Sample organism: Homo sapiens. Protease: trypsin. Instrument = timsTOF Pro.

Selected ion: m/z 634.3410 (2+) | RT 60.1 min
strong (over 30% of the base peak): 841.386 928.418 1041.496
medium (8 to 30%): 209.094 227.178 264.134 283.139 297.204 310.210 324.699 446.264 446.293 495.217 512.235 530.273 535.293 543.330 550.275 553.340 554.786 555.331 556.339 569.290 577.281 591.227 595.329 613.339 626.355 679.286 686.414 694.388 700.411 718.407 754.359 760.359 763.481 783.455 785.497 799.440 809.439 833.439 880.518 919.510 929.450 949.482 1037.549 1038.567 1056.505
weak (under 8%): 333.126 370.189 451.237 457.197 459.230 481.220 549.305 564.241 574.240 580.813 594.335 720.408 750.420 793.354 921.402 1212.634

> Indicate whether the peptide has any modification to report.
Yes. Reportable: propionamide on C9.

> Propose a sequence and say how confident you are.
1. LLLSSELYC(pam)R: near certain, 99%

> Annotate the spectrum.
* 512.235 = y3
* 754.359 = y5
* 841.386 = y6
* 928.418 = y7
* 1041.496 = y8
* 227.178 = b2
* 919.510 = b8
* 569.290 = y9-NH3²⁺

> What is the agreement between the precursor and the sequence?
That is an error of +2.6 ppm, since the calculated m/z is 634.3394.

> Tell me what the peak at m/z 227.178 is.
m/z 227.178 = b2; the first 2 residues (LL), charge 1+.

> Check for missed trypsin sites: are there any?
Missed cleavages: none.

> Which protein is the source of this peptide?
Calmodulin-regulated spectrin-associated protein 1 (CAMSAP1, Q5T5Y3), residues 81 to 90.